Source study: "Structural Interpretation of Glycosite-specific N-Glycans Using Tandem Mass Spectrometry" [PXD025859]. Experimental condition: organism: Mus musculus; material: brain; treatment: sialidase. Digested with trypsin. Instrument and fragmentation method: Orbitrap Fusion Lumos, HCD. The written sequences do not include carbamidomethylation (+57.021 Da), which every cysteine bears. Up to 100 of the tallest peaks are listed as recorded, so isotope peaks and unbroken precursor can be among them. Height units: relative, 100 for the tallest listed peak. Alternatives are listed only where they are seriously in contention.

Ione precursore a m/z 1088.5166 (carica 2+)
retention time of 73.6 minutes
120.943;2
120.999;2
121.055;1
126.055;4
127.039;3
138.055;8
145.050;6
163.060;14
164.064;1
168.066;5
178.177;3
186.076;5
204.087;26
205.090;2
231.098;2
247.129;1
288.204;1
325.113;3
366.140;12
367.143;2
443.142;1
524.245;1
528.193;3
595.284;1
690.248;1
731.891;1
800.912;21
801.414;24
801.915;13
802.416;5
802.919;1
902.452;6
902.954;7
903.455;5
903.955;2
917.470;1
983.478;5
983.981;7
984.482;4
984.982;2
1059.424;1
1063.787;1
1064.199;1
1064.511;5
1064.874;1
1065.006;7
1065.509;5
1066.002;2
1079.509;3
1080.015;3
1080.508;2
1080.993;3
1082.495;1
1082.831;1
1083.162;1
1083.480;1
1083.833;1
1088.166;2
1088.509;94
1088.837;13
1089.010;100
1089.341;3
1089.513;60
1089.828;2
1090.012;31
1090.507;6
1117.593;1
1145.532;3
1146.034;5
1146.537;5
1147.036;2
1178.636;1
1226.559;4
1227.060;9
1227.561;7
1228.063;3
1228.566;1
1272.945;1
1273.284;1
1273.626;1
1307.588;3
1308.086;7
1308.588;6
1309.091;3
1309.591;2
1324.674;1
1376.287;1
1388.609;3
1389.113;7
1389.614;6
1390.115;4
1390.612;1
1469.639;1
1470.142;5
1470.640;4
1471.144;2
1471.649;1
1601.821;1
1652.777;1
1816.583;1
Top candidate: HSAEVAGYQ(+0.98)DSIGQLESDLR
Estimated probability: 60%
Other possibilities: another sequence or form - 40%
Measured neutral mass: 2175.019 Da
Marked peaks:
y2	288.20
y8	917.47
y10	1117.59
y15	1652.78
b5	524.25
b6	595.28
parent-H2O++	1079.51
parent++	1088.51
parent-H2O++ isotope	1080.02
parent-H2O++ 2nd isotope	1080.51
parent++ isotope	1089.01
parent++ 2nd isotope	1089.51
parent++ 3rd isotope	1090.01